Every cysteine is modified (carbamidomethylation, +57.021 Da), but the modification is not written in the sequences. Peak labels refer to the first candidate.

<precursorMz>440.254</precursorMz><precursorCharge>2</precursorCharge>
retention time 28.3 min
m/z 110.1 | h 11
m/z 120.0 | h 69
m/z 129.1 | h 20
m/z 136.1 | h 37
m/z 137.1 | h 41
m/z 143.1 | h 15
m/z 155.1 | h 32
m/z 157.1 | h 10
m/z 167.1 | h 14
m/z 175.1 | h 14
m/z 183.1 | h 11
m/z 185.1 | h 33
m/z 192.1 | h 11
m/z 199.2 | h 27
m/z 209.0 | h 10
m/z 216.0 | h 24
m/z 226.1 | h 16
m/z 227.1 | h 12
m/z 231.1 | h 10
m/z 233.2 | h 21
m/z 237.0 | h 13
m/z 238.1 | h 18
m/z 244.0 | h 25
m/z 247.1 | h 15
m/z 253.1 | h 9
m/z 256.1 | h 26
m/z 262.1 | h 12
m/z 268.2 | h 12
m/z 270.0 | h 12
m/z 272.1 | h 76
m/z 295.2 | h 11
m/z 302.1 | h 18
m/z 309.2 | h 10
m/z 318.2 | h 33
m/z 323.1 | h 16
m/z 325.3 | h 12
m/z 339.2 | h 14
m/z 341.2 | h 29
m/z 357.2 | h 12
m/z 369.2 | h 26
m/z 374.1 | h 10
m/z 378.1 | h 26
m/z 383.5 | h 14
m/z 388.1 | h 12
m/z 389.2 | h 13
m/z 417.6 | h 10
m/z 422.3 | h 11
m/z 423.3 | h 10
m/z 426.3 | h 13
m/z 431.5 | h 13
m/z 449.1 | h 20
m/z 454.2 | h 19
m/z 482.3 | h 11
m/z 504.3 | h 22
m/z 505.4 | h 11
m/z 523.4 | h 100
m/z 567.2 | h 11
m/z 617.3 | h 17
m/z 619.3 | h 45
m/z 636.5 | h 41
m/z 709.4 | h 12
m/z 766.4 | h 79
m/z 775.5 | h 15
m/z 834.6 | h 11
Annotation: 137.1 -> y1-H2O, 155.1 -> y1, 216.0 -> a2, 226.1 -> b2-H2O, 244.0 -> b2, 268.2 -> y2, 339.2 -> b3-H2O or y3, 357.2 -> b3, 383.5 -> y7²⁺, 426.3 -> y4, 431.5 -> precursor-H2O²⁺, 454.2 -> b4, 523.4 -> y5, 636.5 -> y6
Peptide: NELPSAIK(+8.01)
Assignment confidence: 99%
Explained intensity: 27%; Bonds covered: 6 of 7; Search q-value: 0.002; Protein: Sodium-coupled neutral amino acid symporter 1 (SLC38A1, Q9H2H9); Precursor neutral mass: 878.493 Da; Residues whose order the peaks leave open: S5-A6

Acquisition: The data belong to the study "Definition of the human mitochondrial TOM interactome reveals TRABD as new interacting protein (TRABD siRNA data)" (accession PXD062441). The origin of the sample is Homo sapiens. Sample conditions: strain: HEK293 Flp-In T-REx; material: whole cell lysate; medium: SILAC DMEM high glucose with 10% dialyzed FBS; time: 72 h after siRNA transfection; silac mix: TRABD siRNA versus non-targeting siRNA. Proteins were cut into peptides with trypsin. Instrument used: Orbitrap Ascend. Fragmentation used: HCD. Fragment m/z values are accurate only to about 0.5.